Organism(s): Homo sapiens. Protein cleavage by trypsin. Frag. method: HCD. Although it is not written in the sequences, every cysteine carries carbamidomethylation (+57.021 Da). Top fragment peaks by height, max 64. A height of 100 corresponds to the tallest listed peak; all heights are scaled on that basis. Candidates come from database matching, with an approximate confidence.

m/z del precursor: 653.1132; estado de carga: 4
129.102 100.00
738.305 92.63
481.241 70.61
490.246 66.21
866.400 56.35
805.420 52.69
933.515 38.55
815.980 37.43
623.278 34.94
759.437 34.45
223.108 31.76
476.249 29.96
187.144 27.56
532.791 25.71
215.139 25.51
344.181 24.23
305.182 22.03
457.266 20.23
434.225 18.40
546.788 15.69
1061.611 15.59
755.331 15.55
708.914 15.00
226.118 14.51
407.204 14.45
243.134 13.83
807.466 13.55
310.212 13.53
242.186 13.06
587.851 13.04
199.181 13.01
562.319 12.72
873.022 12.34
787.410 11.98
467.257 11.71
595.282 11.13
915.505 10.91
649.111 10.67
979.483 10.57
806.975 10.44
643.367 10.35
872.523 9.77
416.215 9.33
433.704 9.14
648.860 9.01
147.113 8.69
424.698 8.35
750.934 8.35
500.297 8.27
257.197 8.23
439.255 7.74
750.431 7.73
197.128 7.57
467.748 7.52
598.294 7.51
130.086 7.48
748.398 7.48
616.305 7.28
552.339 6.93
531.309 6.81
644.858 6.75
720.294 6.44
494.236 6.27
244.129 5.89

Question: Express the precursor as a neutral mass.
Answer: It comes to 2608.424 Da, via (m/z − 1.00728) × 4.

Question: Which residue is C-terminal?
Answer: K, that is, lysine.

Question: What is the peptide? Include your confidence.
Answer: SYRSEDKILTIEIKKGWKEGTK
Confidence: 99%

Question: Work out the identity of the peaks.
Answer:
- 129.102: y1-H2O+
- 738.305: b6+
- 481.241: b8-H2O++
- 490.246: b8++
- 866.400: b7+
- 805.420: y7+
- 933.515: y8+
- 815.980: y14++
- 623.278: b5+
- 759.437: y13++
- 223.108: a2+
- 187.144: LT-CO internal
- 215.139: LT internal
- 344.181: TIE internal
- 305.182: y3+
- 457.266: LTIE internal
- 434.225: y4+
- 546.788: b9++
- 1061.611: y9+
- 708.914: y12++
- 407.204: b3+
- 243.134: IE internal
- 807.466: y14-NH3++
- 242.186: KI internal
- 587.851: y10++
- 562.319: y5+
- 873.022: y15++ M+1
- 787.410: y7-H2O+
- 467.257: y8++
- 595.282: a5+
- 915.505: y8-H2O+
- 649.111: prec-NH3++++ M+1
- 979.483: b8+
- 806.975: y14-H2O++
- 643.367: y11-H2O++
- 872.523: y15++
- 416.215: y4-H2O+
- 433.704: b7++
- 648.860: prec-NH3++++
- 147.113: y1+
- 424.698: b7-H2O++
- 750.934: y13-H2O++ M+1
- 500.297: KKGW internal
- 257.197: KK internal
- 750.431: y13-H2O++
- 197.128: LT-H2O internal
- 130.086: y1-NH3+
- 748.398: y6+
- 531.309: y9++
- 720.294: b6-H2O+
- 494.236: b4+
- 244.129: DK internal

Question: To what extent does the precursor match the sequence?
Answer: Calculated m/z 653.1129 implies an error of +0.5 ppm.

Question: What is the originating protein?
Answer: DnaJ homolog subfamily B member 4 (DNAJB4, Q9UDY4), residues 192 to 213.

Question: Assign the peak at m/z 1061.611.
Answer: At m/z 1061.611 the ion is y9+, which denotes the last 9 residues (KKGWKEGTK), charge 1+.